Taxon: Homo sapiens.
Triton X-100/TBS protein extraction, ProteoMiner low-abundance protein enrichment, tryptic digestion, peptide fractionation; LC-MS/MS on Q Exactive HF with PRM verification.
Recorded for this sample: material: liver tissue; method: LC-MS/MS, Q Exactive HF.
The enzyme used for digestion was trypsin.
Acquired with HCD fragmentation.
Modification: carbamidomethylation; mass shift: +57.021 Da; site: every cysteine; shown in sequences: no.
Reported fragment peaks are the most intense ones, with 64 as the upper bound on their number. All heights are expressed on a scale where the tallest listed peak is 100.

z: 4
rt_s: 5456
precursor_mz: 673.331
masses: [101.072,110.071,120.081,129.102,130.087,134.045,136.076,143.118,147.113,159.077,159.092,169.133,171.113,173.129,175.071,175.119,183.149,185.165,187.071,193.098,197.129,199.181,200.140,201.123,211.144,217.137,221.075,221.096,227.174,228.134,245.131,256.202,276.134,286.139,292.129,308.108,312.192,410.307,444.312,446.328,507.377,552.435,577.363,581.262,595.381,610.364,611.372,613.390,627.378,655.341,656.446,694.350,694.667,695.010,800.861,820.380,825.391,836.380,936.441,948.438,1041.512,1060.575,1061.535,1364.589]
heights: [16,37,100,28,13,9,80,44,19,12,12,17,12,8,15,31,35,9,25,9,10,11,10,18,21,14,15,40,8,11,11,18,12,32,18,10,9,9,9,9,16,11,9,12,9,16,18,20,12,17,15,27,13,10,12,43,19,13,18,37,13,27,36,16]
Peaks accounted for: immonium H (110.071) | immonium F (120.081) | immonium Y (136.076) | y1+ (175.119) | a2+ (193.098) | int. GAF (276.134) | b3+ (292.129) | int. PIT (312.192) | y5+ (581.262) | y6+ (694.350) | y19+++ (694.667) | y14++ (800.861) | y7+ (825.391) | y15++ (836.380) | y17++ (936.441) | y19++ (1041.512) | y12+ (1364.589)
Suggested sequence: YGAFGLPITVAHVDGQ[+0.9840]THMLFGSDR (confidence 90%)
Modified residues: deamidation on Q16
Molecular formula: C121H180N32O36S
Calculated mass: 2689.2959 Da
Intensity explained: 35%
Cleavages seen: 10 of 24
Taxon: Homo sapiens
Precursor neutral mass: 2689.295 Da
Residues the ladder does not order: Y1-A3, F4-L6, P7-I8, T9-V10, H12-V13, D14-H18, F21-D24